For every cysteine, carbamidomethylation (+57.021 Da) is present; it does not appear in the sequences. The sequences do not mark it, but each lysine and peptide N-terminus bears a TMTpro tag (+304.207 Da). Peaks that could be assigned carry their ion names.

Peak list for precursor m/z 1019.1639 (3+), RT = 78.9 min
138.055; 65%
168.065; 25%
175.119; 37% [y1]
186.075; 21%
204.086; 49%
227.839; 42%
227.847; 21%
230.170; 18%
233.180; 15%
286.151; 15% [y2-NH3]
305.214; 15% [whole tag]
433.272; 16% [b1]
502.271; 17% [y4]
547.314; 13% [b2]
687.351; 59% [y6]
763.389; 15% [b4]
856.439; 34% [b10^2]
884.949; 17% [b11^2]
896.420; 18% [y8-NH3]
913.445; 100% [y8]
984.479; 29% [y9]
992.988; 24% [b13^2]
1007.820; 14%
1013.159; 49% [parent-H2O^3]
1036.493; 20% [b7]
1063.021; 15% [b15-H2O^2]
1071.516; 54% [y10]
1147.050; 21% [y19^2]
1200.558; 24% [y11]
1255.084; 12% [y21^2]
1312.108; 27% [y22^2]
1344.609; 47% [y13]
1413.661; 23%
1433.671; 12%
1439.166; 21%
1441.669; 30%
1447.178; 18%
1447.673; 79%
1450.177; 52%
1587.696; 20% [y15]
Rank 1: QNSESGEKNEGSESAPEGQAQQR
ID confidence: 0.99
Modifications: only the fixed ones
Calculated mass: 3054.4736 Da
Bond coverage: 14 of 22
From protein: Y-box-binding protein 1 (YBX1, P67809)
Protein positions: 163-185
Species: Homo sapiens
Neutral mass: 3054.470 Da

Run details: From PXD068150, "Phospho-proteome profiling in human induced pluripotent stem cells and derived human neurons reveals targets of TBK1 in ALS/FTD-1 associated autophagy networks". Source species: Homo sapiens. The sample: method: TMTpro 18-plex, Orbitrap HCD MS2. Protease for the digest: trypsin. The peptide ions were fragmented by HCD.